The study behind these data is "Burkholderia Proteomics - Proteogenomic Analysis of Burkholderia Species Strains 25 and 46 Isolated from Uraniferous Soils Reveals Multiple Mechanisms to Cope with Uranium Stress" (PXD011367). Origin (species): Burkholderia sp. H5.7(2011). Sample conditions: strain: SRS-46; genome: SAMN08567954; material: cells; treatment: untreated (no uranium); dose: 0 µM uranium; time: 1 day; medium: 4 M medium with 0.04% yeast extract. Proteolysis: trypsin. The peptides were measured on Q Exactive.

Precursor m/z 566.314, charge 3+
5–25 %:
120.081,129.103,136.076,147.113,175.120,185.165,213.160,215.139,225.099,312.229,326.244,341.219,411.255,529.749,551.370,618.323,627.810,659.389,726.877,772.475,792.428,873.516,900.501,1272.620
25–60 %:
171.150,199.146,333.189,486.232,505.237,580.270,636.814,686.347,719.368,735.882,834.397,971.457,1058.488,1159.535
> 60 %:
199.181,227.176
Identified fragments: {"y1": 175.120, "y3": 333.189, "y5": 505.237, "y6": 618.323, "y7": 719.368, "y8": 834.397, "y9": 971.457, "y9(2+)": 486.232, "y10": 1058.488, "y10(2+)": 529.749, "y11": 1159.535, "y11(2+)": 580.270, "y12": 1272.620, "y12(2+)": 636.814, "y13(2+)": 686.347, "y14(2+)": 735.882, "y15(2+)": 792.428, "b2": 227.176, "b3": 326.244, "y12-H2O(2+)": 627.810, "y14-H2O(2+)": 726.877, "a2": 199.181, "internal VV-CO": 171.150, "internal LV-CO": 185.165, "internal VV": 199.146, "internal LV": 213.160, "internal LT": 215.139, "internal SH": 225.099, "internal LVV": 312.229}
Assignment: ILVVLTSHDTLGDTGR - 99%
Theoretical neutral mass: 1695.9155 Da
Matched intensity: 86%
Bond coverage: 13 of 15
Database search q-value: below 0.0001
Neutral mass: 1695.920 Da
Order not shown by the fragments: G12-D13, T14-G15